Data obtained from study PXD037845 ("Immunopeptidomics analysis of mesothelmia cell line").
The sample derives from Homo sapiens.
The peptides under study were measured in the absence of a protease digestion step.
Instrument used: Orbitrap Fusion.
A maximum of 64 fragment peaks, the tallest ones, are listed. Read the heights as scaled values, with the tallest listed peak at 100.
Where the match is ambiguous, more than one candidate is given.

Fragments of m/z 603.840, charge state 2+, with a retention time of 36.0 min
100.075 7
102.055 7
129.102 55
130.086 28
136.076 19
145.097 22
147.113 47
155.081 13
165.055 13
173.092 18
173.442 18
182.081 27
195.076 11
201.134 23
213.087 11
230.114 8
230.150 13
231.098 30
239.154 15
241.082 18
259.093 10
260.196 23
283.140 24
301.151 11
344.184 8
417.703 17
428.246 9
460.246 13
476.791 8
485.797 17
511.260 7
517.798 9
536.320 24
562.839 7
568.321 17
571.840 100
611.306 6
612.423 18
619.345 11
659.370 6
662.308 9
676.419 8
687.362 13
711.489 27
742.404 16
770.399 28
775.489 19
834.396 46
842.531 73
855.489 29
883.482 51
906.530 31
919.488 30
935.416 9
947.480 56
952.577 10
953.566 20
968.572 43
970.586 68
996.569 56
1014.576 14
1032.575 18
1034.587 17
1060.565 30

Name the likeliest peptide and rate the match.
ATQMVRM[Oxidation]ILK 99%

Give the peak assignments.
571.840	precursor-CH4SO++
842.531	y7-CH4SO
970.586	y8-CH4SO
947.480	b8
996.569	b9-CH4SO
129.102	y1-H2O
883.482	b8-CH4SO
147.113	y1
834.396	b7
906.530	y7
919.488	a8
1060.565	b9
130.086	y1-NH3
770.399	b7-CH4SO
711.489	y6-CH4SO
536.320	y9-CH4SO++
283.140	b3-H2O
260.196	y2
145.097	a2
775.489	y6
612.423	y5-CH4SO
1032.575	a9
173.092	b2
417.703	b7++
485.797	y8-CH4SO++
568.321	y9++
1034.587	y8
687.362	b6
155.081	b2-H2O
301.151	b3
517.798	y8++
344.184	b6++
676.419	y5
659.370	a6

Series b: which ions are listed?
b2, b3, b6, b7, b8 and b9.